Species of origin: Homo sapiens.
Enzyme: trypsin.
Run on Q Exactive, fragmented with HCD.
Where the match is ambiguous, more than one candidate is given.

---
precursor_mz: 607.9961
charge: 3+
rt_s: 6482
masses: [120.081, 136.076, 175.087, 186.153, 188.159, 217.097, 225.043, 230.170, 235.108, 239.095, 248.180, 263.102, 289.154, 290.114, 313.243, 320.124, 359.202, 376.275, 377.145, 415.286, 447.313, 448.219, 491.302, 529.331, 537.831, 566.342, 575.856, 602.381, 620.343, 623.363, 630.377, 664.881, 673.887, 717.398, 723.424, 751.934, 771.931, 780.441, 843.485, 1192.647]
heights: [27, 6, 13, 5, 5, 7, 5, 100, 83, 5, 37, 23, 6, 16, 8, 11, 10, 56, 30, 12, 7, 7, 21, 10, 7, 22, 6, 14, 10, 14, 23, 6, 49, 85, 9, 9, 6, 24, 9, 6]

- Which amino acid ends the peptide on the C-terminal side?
  K, lysine.

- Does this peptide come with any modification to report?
  Yes. Reportable: a TMT 6/10/11-plex tag on K9 and a TMT 6/10/11-plex tag on K13.

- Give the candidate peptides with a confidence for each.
  DFGGVTNGK[+229.1629]PEDK[+229.1629]
Assignment confidence: 99%

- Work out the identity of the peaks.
  120.08 imm F | 230.17 tag ion | 235.11 a2 | 263.10 b2 | 320.12 b3 | 359.20 y4++ | 376.28 y1 | 377.15 b4 | 415.29 int(GK[+229.1629]) | 491.30 y2 | 529.33 int(NGK[+229.1629]) | 537.83 y5++ | 566.34 y6++ | 620.34 y3 | 623.36 y7++ | 630.38 int(TNGK[+229.1629]) | 664.88 y8-H2O++ | 673.89 y8++ | 717.40 y4 | 723.42 y9++ | 751.93 y10++ | 771.93 y11-NH3++ | 780.44 y11++

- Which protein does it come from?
  Complex I assembly factor ACAD9, mitochondrial (ACAD9, Q9H845), residues 250 to 262.

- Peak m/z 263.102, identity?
  The signal at m/z 263.102 is annotated b2: the first 2 residues (DF), charge 1+.

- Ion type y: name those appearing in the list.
  y1, y2, y3, y4, y5, y6, y7, y8, y9, y10 and y11.

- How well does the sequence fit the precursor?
  The computed m/z is 607.9964; the error is therefore -0.5 ppm.